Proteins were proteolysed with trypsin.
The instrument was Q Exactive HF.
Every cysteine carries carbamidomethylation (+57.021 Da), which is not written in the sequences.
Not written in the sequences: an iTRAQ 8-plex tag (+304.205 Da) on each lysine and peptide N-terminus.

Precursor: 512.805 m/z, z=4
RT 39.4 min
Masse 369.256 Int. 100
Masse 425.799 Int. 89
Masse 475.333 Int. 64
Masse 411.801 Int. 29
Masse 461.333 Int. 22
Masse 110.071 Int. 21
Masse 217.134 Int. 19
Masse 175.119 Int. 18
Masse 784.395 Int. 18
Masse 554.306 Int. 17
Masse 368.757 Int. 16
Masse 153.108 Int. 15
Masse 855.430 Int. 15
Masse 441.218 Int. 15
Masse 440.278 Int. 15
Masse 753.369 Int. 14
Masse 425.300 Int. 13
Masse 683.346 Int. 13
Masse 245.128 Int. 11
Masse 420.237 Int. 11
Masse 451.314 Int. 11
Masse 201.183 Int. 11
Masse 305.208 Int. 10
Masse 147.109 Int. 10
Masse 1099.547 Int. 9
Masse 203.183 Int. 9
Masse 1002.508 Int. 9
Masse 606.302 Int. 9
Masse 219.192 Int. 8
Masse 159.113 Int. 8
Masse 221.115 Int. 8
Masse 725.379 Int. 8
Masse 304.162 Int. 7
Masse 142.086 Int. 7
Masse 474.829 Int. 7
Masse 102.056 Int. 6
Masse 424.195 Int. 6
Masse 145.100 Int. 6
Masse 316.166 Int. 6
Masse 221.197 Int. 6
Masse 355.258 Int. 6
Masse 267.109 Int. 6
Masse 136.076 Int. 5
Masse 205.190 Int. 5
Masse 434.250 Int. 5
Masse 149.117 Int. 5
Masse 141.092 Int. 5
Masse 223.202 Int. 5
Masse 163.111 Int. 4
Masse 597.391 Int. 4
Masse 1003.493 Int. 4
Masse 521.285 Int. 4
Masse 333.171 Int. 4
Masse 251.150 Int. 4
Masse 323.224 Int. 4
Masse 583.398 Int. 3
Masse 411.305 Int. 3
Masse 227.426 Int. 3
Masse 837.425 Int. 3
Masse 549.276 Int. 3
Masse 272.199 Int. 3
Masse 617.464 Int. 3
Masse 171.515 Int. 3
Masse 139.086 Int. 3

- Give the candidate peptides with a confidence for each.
  KLVPFATELHER
Assignment confidence: confident

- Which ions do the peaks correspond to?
  imm. E at 102.056, imm. H at 110.071, y1 at 175.119, internal PF-CO at 217.134, y3 2+ at 221.115, internal PF at 245.128, internal LH at 251.150, internal HE at 267.109, y2 at 304.162, internal PFA at 316.166, y5-H2O 2+ at 333.171, b1 2+ at 369.256, y3-NH3 at 424.195, b2 2+ at 425.799, y3 at 441.218, b3 2+ at 475.333, y4 at 554.306, b5 2+ at 597.391, y5 at 683.346, y6 at 784.395, y7-H2O at 837.425, y7 at 855.430, y8 at 1002.508, y9 at 1099.547

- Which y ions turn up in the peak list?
  y1, y2, y3, y4, y5, y6, y7, y8 and y9.

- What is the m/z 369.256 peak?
  Ion: b1 2+. m/z: 369.256. Corresponds to the first residue (K), charge 2+.

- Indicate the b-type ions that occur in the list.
  b1, b2, b3 and b5.

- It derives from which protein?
  Apolipoprotein A-IV (A0A8C2NWY7), residues 208 to 219; it is shared, with other genes numbering 1.